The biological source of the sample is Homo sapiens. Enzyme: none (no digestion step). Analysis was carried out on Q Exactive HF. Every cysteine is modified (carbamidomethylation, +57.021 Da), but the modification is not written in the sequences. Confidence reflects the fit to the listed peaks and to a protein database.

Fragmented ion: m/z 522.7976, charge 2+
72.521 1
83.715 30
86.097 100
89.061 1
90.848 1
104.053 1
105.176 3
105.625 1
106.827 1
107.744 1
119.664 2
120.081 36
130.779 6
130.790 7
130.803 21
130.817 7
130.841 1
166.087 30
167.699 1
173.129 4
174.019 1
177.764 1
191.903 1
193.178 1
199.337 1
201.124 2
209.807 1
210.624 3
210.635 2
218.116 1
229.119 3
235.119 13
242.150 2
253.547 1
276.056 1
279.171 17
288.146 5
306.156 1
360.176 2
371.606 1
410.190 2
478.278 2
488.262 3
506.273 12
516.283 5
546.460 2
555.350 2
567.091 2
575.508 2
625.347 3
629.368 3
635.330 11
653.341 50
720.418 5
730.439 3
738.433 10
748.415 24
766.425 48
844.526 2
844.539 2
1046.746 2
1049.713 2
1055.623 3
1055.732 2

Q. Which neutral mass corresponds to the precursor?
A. The calculation (m/z − 1.00728) × 2 returns 1043.581 Da.

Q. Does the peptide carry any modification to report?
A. Modifications to report: none.

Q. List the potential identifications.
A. HPATVFILF (almost certain, 99%)

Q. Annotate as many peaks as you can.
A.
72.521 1 unassigned
83.715 30 unassigned
86.097 100 immonium L/I
89.061 1 unassigned
90.848 1 unassigned
104.053 1 unassigned
105.176 3 unassigned
105.625 1 unassigned
106.827 1 unassigned
107.744 1 unassigned
119.664 2 unassigned
120.081 36 immonium F
130.779 6 unassigned
130.790 7 unassigned
130.803 21 unassigned
130.817 7 unassigned
130.841 1 unassigned
166.087 30 y1
167.699 1 unassigned
173.129 4 int TV-CO
174.019 1 unassigned
177.764 1 unassigned
191.903 1 unassigned
193.178 1 unassigned
199.337 1 unassigned
201.124 2 int TV
209.807 1 unassigned
210.624 3 unassigned
210.635 2 unassigned
218.116 1 unassigned
229.119 3 unassigned
235.119 13 b2
242.150 2 unassigned
253.547 1 unassigned
276.056 1 unassigned
279.171 17 y2
288.146 5 b3-H2O
306.156 1 b3
360.176 2 unassigned
371.606 1 unassigned
410.190 2 unassigned
478.278 2 a5
488.262 3 b5-H2O
506.273 12 b5
516.283 5 int PATVF
546.460 2 unassigned
555.350 2 unassigned
567.091 2 unassigned
575.508 2 unassigned
625.347 3 a6
629.368 3 int PATVFI
635.330 11 b6-H2O
653.341 50 b6
720.418 5 unassigned
730.439 3 unassigned
738.433 10 a7
748.415 24 b7-H2O
766.425 48 b7
844.526 2 unassigned
844.539 2 unassigned
1046.746 2 unassigned
1049.713 2 unassigned
1055.623 3 unassigned
1055.732 2 unassigned

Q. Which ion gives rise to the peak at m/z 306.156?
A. The peak at m/z 306.156 belongs to b3, i.e. the first 3 residues (HPA), charge 1+.

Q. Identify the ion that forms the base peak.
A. The m/z 86.097 peak is immonium L/I, meaning the immonium ion of leucine or isoleucine.

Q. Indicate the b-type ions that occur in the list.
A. b2, b3, b5, b6 and b7.

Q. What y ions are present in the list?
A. y1 and y2.